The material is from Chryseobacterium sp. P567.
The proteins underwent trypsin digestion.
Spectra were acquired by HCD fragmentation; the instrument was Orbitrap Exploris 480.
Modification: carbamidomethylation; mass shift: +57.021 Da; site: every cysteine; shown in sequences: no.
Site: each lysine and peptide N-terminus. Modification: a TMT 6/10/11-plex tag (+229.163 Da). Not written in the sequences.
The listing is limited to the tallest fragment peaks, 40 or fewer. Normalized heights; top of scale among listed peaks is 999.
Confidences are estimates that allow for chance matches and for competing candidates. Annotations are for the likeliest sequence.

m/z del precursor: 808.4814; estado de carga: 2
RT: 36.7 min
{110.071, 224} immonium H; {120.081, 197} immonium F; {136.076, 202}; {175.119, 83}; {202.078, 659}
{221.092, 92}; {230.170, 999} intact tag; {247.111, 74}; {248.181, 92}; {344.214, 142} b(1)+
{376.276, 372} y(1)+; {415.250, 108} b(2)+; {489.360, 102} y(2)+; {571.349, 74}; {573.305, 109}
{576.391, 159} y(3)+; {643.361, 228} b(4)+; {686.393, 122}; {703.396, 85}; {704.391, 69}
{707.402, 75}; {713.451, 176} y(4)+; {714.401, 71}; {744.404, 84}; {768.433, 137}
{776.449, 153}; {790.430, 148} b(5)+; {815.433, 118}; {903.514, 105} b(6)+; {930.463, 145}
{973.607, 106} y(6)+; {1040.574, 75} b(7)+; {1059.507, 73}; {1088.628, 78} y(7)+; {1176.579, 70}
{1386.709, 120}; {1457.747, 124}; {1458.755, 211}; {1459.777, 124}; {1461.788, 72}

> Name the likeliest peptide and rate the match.
#1 NAIDFIHSIK (0.99)

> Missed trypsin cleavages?
Count: 0.